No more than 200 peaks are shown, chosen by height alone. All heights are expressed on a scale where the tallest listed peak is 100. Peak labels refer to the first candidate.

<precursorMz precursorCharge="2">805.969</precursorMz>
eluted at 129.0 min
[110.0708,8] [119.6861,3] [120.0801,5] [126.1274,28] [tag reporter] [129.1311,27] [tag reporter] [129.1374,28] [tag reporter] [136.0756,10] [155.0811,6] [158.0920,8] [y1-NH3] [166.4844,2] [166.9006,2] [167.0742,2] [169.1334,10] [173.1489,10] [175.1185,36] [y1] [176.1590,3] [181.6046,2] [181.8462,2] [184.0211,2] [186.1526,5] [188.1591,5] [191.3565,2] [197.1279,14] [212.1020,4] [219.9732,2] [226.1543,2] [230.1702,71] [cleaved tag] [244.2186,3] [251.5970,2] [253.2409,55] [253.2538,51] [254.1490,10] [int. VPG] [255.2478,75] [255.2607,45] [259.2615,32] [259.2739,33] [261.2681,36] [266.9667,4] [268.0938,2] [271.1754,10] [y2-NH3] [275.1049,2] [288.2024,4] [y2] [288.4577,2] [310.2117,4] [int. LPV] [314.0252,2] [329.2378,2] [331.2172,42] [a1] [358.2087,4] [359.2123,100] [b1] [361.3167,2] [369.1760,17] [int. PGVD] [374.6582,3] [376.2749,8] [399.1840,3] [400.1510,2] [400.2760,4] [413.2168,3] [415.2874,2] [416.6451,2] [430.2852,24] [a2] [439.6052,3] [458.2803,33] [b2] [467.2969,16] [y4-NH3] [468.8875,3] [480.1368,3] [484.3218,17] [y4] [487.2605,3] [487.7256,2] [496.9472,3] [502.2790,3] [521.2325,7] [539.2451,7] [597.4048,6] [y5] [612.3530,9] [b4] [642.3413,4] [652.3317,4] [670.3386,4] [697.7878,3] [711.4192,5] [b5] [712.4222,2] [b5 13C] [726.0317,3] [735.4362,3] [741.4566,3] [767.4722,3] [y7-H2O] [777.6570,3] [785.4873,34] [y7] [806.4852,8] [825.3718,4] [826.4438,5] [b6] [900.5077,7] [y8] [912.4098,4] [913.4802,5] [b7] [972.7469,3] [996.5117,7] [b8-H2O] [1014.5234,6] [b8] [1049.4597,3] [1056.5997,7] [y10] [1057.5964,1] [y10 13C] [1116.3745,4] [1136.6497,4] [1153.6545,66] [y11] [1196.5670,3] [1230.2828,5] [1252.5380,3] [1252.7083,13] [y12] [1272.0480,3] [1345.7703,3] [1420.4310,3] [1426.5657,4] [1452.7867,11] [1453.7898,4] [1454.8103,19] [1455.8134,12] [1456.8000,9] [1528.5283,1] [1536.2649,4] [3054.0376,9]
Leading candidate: (tmt)-EVPGVDSTLPVIR
Probability correct: 99%
Matched intensity: 50%
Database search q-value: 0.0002
From protein: Pyruvate dehydrogenase phosphatase regulatory subunit (MGAL_10B084078, A0A8B6DJK7)
Protein positions: 276-288
Taxon: Mytilus galloprovincialis
Observed mass: 1609.923 Da

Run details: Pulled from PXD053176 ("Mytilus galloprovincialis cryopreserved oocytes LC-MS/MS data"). Species sampled: Mytilus galloprovincialis. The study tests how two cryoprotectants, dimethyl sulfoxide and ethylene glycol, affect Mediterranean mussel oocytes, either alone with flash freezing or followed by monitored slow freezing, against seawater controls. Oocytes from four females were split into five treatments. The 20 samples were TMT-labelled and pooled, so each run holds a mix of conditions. Sample conditions: material: oocytes; multiplexed conditions: seawater control, DMSO 1.5 M, ethylene glycol 1.5 M, each cryoprotectant with flash freezing or monitored slow freezing; fraction: 3. Enzyme: trypsin. Mass spectrometer used: LTQ Orbitrap Elite.